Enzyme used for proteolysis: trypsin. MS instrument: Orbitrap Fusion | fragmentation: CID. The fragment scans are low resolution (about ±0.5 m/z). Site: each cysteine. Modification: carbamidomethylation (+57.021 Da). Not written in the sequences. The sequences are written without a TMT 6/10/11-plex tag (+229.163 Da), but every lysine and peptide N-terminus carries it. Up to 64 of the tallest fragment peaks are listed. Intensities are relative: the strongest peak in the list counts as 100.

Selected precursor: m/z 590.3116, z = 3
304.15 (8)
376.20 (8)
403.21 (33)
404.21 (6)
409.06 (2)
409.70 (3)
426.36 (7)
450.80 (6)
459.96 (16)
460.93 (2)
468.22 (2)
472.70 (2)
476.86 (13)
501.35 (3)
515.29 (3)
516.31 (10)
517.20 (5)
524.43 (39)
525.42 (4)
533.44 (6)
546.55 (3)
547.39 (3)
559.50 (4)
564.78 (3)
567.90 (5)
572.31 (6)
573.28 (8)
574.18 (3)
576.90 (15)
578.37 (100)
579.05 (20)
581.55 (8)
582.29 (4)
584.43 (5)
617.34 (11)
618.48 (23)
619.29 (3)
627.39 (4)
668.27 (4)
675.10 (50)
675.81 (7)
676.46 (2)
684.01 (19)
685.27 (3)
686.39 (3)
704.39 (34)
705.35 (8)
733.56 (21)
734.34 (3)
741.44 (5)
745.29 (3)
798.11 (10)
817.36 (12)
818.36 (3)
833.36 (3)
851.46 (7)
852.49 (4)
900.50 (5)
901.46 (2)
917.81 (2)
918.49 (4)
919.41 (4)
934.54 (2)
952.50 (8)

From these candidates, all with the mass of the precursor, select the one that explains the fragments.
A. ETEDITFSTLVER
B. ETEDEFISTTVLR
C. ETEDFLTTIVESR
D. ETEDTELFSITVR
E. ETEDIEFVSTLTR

A (ETEDITFSTLVER). b and y ion matches: 13 for A, 5 for B, 6 for C, 4 for D and 8 for E.

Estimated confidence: 0.99
Peak annotations: 304.15 (y2) | 403.21 (y3) | 404.21 (y3 isotope) | 426.36 (y7^2+) | 459.96 (b6^2+) | 476.86 (y8^2+) | 516.31 (y4) | 524.43 (b7-H2O^2+ or y9-H2O^2+) | 576.90 (b8^2+) | 617.34 (y5) | 618.48 (b9-H2O^2+) | 675.10 (b10-H2O^2+) | 684.01 (b10^2+) | 704.39 (y6) | 705.35 (y6 isotope) | 733.56 (b11^2+) | 798.11 (b12^2+) | 817.36 (b5) | 818.36 (b5 isotope) | 851.46 (y7) | 852.49 (y7 isotope) | 918.49 (b6) | 952.50 (y8)